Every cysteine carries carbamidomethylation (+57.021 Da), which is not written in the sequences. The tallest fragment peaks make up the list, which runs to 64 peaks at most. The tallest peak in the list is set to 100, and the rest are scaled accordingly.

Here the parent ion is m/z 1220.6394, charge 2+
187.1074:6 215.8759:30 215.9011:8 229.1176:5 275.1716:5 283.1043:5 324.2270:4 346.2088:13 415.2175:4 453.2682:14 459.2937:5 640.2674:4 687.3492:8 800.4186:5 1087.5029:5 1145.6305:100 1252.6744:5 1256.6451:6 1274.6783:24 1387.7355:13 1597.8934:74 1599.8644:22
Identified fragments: 275.1716 = y3+, 346.2088 = y4+, 459.2937 = y5+, 1145.6305 = y12+, 1274.6783 = y13+, 1597.8934 = y16+, 187.1074 = b2+, 415.2175 = b4+, 229.1176 = internal LD, 324.2270 = internal PLL, 453.2682 = internal PLLE
Match: SVLDENGQPLLEPSGGFLQIAGAK (confidence 90%)
Mods: none; Calculated monoisotopic mass: 2439.2646 Da; Intensity explained: 69%; Cleavages seen: 8 of 23; Taxon: Streptococcus mutans; Observed mass: 2439.264 Da; Residues whose order the peaks leave open: S1-V2, L3-D4, E5-Q8, P9-L11, P13-Q19, G22-K24

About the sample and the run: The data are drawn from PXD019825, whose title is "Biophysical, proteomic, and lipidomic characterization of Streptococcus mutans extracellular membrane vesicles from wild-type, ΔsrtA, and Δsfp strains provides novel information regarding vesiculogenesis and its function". The sample is from Streptococcus mutans serotype C. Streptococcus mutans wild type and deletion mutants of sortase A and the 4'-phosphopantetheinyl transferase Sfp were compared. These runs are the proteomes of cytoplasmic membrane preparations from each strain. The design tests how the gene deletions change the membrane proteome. Recorded for this sample: material: cytoplasmic membrane; medium: Terleckyj defined medium; genotype: sfp deletion. The enzyme used for digestion was trypsin. Spectra were acquired on Q Exactive HF.